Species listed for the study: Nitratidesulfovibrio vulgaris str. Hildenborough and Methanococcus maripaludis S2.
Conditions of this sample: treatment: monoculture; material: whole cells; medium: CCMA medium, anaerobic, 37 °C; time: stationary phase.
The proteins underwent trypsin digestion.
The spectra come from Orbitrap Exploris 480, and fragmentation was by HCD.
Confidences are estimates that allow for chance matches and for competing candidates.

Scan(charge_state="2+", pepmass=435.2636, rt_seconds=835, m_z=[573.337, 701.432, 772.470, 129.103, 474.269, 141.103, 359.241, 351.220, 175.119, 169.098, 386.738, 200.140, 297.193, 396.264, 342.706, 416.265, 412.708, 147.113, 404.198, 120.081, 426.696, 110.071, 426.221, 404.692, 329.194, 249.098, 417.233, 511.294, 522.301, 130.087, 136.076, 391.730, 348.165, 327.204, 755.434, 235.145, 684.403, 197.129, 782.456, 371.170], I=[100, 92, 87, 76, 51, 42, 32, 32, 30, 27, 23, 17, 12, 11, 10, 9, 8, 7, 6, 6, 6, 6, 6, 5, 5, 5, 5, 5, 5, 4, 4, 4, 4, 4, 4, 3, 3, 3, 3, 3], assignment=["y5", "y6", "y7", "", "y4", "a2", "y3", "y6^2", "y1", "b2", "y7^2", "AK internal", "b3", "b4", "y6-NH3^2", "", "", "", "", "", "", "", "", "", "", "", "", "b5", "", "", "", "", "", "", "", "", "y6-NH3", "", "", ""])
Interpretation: PAKVDAIR, 99%
Mods: none | Calculated mass: 868.5131 Da | Precursor mass error: -0.5 ppm | Cleavages seen: 6 of 7 | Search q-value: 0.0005 | From protein: 5,10-methylenetetrahydromethanopterin reductase (mer, Q6M159) | Position in protein: 241-248 | Neutral mass: 868.513 Da | Specificity: one end was not made by the enzyme | Residues the ladder does not order: A6-I7